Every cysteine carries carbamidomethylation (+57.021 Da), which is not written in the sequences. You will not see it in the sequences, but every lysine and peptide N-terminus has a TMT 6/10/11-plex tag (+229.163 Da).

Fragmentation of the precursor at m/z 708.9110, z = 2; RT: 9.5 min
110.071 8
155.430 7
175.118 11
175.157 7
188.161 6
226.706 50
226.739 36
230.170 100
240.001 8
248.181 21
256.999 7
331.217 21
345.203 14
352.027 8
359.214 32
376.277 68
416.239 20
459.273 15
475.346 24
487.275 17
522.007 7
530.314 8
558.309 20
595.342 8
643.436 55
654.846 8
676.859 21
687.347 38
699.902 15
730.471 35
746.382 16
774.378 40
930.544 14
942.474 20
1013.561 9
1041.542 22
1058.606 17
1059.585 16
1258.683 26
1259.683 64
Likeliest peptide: EGAAESPAVK, highly likely, 90%
Modifications: only the fixed ones
Formula: C56[13C]8H107N13[15N]2O20
Calculated monoisotopic mass: 1415.8026 Da
Backbone bonds with an ion: 8 of 9
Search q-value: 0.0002
Peak annotations:
110.071 8 n/a
155.430 7 n/a
175.118 11 n/a
175.157 7 n/a
188.161 6 n/a
226.706 50 n/a
226.739 36 n/a
230.170 100 tag ion
240.001 8 n/a
248.181 21 n/a
256.999 7 n/a
331.217 21 a1
345.203 14 n/a
352.027 8 n/a
359.214 32 b1
376.277 68 y1
416.239 20 b2
459.273 15 a3
475.346 24 y2
487.275 17 b3
522.007 7 n/a
530.314 8 a4
558.309 20 b4
595.342 8 n/a
643.436 55 y4
654.846 8 n/a
676.859 21 n/a
687.347 38 b5
699.902 15 p-H2O²⁺
730.471 35 y5
746.382 16 a6
774.378 40 b6
930.544 14 y7
942.474 20 b8
1013.561 9 a9
1041.542 22 b9
1058.606 17 y9
1059.585 16 n/a
1258.683 26 n/a
1259.683 64 n/a

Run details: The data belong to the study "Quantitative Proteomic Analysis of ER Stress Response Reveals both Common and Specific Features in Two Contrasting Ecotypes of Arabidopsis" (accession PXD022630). Sample origin: Arabidopsis thaliana. Cleavage enzyme: trypsin. Fragmentation by HCD; spectra measured on Q Exactive.